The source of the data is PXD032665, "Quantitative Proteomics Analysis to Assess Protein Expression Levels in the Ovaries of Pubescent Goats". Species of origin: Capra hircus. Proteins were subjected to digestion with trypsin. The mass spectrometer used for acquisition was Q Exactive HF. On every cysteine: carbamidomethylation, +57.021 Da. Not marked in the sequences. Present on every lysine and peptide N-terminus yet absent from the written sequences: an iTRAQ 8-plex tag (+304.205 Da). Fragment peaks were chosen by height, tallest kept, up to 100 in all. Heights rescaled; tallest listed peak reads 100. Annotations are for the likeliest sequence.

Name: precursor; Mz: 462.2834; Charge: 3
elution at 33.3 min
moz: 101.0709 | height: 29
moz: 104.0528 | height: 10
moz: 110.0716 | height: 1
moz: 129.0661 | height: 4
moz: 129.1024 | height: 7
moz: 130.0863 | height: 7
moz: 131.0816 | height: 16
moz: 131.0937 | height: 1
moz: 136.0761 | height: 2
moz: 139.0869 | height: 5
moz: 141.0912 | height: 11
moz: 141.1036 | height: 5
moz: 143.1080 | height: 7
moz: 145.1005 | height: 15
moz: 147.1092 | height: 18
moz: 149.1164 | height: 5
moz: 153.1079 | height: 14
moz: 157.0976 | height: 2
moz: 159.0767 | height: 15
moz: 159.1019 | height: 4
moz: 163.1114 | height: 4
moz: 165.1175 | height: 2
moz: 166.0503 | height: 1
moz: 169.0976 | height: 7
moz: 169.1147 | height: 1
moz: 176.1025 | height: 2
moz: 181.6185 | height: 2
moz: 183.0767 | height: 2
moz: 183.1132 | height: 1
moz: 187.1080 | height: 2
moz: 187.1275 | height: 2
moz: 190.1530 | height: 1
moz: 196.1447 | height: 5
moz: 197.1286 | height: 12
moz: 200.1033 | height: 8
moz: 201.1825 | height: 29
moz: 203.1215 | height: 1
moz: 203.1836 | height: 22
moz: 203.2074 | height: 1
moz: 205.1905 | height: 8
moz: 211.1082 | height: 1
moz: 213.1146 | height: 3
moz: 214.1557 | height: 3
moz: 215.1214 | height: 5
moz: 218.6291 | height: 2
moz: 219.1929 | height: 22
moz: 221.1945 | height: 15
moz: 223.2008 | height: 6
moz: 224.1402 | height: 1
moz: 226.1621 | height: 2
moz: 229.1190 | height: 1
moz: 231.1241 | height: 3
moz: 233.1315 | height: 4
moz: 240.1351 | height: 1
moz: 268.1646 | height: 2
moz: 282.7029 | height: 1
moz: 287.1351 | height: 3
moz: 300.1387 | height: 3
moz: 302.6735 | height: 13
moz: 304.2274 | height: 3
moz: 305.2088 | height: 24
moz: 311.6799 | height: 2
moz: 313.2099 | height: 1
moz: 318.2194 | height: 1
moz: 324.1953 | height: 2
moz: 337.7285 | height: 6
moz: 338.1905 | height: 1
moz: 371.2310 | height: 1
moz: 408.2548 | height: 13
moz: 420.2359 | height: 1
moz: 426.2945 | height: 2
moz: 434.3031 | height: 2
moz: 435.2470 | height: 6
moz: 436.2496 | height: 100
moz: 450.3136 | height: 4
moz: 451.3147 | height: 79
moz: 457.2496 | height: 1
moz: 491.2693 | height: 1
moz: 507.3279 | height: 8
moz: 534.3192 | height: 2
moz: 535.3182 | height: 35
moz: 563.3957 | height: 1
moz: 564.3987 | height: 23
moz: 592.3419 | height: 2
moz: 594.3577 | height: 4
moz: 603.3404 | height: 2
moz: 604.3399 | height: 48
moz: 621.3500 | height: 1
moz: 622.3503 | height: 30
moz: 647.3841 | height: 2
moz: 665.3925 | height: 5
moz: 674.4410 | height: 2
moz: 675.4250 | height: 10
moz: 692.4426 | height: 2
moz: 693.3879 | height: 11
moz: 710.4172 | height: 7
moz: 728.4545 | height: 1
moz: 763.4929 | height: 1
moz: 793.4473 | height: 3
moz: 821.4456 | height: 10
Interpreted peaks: 451.3147 -> y1; 226.1621 -> y1++; 564.3987 -> y2; 282.7029 -> y2++; 763.4929 -> y4; 436.2496 -> b1; 535.3182 -> b2; 622.3503 -> b3; 693.3879 -> b4; 821.4456 -> b5; 674.4410 -> y3-H2O; 675.4250 -> y3-NH3; 604.3399 -> b3-H2O; 408.2548 -> a1; 507.3279 -> a2; 594.3577 -> a3; 665.3925 -> a4; 793.4473 -> a5; 131.0816 -> int SA-CO; 159.0767 -> int SA; 169.0976 -> int VS-H2O; 187.1080 -> int VS; 200.1033 -> int AQ; 287.1351 -> int SAQ; 101.0709 -> Imm-Q; 104.0528 -> Imm-M; 305.2088 -> cleaved tag
Leading candidate: MVSAQIK
Est. probability: 0.99
Other possibilities: none
PTMs: only the fixed ones; Chemical formula: C47[13C]14H109N15[15N]2O16S; Calculated monoisotopic mass: 1383.8369 Da; Mass error: -6.2 ppm; Intensity explained: 59%; Source protein: C-1-tetrahydrofolate synthase, cytoplasmic (MTHFD1, A0A452DNI3); Taxon: Capra hircus; Measured neutral mass: 1383.828 Da